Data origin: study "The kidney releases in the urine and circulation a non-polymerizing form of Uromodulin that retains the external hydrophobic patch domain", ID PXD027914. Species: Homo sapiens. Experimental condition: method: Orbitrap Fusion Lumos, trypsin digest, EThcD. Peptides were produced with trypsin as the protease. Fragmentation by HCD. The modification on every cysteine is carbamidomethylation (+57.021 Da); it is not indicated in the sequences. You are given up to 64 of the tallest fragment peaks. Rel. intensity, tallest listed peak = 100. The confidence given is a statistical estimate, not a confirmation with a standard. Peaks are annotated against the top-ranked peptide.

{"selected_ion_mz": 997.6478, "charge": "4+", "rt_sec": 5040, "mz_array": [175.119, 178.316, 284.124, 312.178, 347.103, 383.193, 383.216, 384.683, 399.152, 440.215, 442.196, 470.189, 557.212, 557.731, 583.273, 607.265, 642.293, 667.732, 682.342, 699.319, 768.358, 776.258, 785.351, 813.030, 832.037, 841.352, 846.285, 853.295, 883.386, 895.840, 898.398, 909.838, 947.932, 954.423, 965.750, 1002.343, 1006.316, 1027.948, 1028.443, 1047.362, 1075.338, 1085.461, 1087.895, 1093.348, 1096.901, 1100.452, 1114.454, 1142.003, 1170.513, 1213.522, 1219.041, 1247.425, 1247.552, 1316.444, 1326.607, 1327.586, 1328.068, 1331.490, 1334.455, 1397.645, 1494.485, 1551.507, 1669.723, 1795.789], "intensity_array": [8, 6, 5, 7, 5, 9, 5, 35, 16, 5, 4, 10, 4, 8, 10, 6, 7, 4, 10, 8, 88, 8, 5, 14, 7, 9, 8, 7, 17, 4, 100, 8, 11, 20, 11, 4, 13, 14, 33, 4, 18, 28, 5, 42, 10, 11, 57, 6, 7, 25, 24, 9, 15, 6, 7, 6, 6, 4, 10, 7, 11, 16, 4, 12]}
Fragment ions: 175.119 -> y1+ +R, 312.178 -> y2+ +H, 383.216 -> y3+ +A, 768.358 -> y6+ +PCQ, 384.683 -> y6++, 883.386 -> y7+ +D, 442.196 -> y7++, 954.423 -> y8+ +A, 1114.454 -> y9+ +C, 557.731 -> y9++, 1213.522 -> y10+ +V, 607.265 -> y10++, 1326.607 -> y11+ +L, 1397.645 -> y12+ +A, 699.319 -> y12++, 785.351 -> y14++ +GD, 1795.789 -> y16+ +PE, 898.398 -> y16++, 947.932 -> y17++ +V, 1027.948 -> y18++ +C, 1085.461 -> y19++ +D, 1142.003 -> y20++ +L, 1170.513 -> y21++ +G, 1219.041 -> y22++ +P, 813.030 -> y22+++, 1247.552 -> y23++ +G, 832.037 -> y23+++, 965.750 -> y27+++, 557.212 -> b5+, 846.285 -> b7+ +CE, 1006.316 -> b8+ +C, 1093.348 -> b9+ +S, 1247.425 -> b11+ +PG, 1334.455 -> b12+ +S, 667.732 -> b12++, 1494.485 -> b13+ +C, 1551.507 -> b14+ +G, 776.258 -> b14++, 853.295 -> b16++ +PG, 909.838 -> b17++ +L, 1047.362 -> b19++ +DC, 1096.901 -> b20++ +V, 1331.490 -> b25++, 841.352 -> y15-NH3++, 1075.338 -> b9-H2O+, 1316.444 -> b12-H2O+, 1087.895 -> b20-H2O++, 284.124 -> internal PEG, 347.103 -> internal CAD, 383.193 -> internal PGLD, 399.152 -> internal PEGD, 470.189 -> internal PEGDA, 583.273 -> internal PEGDAL, 642.293 -> internal PGLDCV, 1028.443 -> y18++ M+1
Shortlist:
- GDGW[Trp->Kynurenin]HCECSPGSCGPGLDCVPEGDALVCADPCQAHR - 0.85
Molecular formula: C158H239N51O59S6
Monoisotopic mass: 3986.5593 Da
From protein: Uromodulin (UMOD, P07911)
Location: 143-178
Protein's organism: Homo sapiens
Neutral mass: 3986.562 Da
Residues whose order the peaks leave open: G1-H5, C6-E7, P10-G11, P21-E22, G23-D24, P31-Q33